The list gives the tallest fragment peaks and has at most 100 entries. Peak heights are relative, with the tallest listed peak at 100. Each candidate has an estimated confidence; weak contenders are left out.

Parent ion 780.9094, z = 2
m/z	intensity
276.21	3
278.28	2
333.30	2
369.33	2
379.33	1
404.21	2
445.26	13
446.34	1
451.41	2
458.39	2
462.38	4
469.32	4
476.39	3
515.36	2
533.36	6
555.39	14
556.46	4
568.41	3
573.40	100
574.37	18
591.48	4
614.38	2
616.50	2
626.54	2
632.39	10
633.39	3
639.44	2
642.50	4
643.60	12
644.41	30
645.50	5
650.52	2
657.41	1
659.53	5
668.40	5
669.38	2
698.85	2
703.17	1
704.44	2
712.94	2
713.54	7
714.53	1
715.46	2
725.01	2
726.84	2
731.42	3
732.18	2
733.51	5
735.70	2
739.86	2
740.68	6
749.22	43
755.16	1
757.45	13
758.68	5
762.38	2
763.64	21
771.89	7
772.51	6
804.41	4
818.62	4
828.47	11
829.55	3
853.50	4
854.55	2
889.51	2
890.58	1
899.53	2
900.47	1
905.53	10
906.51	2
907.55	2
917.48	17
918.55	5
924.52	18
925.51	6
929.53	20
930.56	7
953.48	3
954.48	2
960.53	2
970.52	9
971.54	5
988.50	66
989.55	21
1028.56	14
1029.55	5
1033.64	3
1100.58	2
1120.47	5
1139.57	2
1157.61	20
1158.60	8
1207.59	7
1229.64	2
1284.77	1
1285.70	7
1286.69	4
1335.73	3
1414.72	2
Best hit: M(+15.99)QKEVTALAPPTMK
Match confidence: very high
Lower-ranked matches: none close
Mods: oxidation on M1; Calculated monoisotopic mass: 1559.8051 Da; Precursor error: -0.6 ppm; Explained intensity: 64%; Residues the ladder does not order: M1-Q2, P11-T12
Fragment assignments: {"276.21": "b2", "278.28": "y2", "404.21": "b3", "476.39": "y4", "533.36": "b4", "555.39": "y5-18", "556.46": "y5-18+i", "573.40": "y5", "574.37": "y5+i", "614.38": "b5-18", "632.39": "b5", "633.39": "b5+i", "643.60": "y12^2", "644.41": "y6", "645.50": "y6+i", "733.51": "b6", "757.45": "y7", "771.89": "p-18^2", "804.41": "b7", "828.47": "y8", "829.55": "y8+i", "889.51": "a8", "899.53": "b8-18", "917.48": "b8", "918.55": "b8+i", "929.53": "y9", "930.56": "y9+i", "970.52": "b9-18", "988.50": "b9", "989.55": "b9+i", "1028.56": "y10", "1029.55": "y10+i", "1157.61": "y11", "1158.60": "y11+i", "1285.70": "y12", "1286.69": "y12+i", "1414.72": "b13"}

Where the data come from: The sample is from Magallana gigas. Recorded for this sample: material: gill mitochondria. Cleavage enzyme: trypsin. Fragmented using CID. Fragments were measured at unit resolution, so match them within 0.5 m/z.